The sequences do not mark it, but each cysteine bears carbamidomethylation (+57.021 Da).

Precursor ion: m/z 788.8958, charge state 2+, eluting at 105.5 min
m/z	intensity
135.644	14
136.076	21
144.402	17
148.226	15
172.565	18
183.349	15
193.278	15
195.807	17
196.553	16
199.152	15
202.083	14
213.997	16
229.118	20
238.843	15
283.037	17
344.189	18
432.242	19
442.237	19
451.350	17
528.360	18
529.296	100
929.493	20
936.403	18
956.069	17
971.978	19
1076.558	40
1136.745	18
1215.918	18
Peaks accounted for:
432.242: y4
529.296: y5
929.493: y9
1076.558: y10
229.118: b2
Rank 1: VENSAFTALDPLGDK (prob. 90%)
Formula: C69H109N17O25
Mass error: -0.6 ppm
Bonds covered: 5 of 14
Protein match: DAB adaptor protein 2 (DAB2, A0A671XHX1)
Protein positions: 615-629
Precursor neutral mass: 1575.777 Da
Stretches of unproven order: V1-E2, N3-A5, T7-D10, L12-K15

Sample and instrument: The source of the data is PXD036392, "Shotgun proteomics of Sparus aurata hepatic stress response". Taxonomy: Sparus aurata. The protein sample was treated with trypsin for digestion. The instrument was Q Exactive.